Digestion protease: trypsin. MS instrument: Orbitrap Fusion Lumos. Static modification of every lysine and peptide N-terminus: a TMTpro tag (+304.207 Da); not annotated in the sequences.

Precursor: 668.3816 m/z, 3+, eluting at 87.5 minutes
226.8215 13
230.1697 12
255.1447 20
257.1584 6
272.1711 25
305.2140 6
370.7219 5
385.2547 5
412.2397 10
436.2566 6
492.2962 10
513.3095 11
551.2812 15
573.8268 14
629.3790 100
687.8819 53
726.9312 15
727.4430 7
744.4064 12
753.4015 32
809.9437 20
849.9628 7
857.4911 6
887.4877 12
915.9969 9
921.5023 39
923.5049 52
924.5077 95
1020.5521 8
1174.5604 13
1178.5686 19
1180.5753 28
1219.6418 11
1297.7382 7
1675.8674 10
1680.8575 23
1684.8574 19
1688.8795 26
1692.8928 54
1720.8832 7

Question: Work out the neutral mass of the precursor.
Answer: Take the m/z, subtract 1.00728, multiply what remains by 3, and you get 2002.123 Da.

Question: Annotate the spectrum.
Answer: 255.1447 y2-NH3, 272.1711 y2, 305.2140 whole tag, 385.2547 y3, 436.2566 b1, 492.2962 b3^2, 551.2812 b2, 573.8268 b4^2, 629.3790 y5, 687.8819 b6^2, 726.9312 y9^2, 744.4064 y6, 753.4015 b7^2, 809.9437 b8^2, 857.4911 y7, 1020.5521 y8

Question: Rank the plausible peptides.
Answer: {"MDKYIDMLIPR": "secure"}

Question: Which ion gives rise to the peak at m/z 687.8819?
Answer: Peak at m/z 687.8819, assigned b6^2: the first 6 residues (MDKYID), charge 2+.

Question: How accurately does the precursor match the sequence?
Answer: Theoretical m/z = 668.3820, thus error = -0.5 ppm.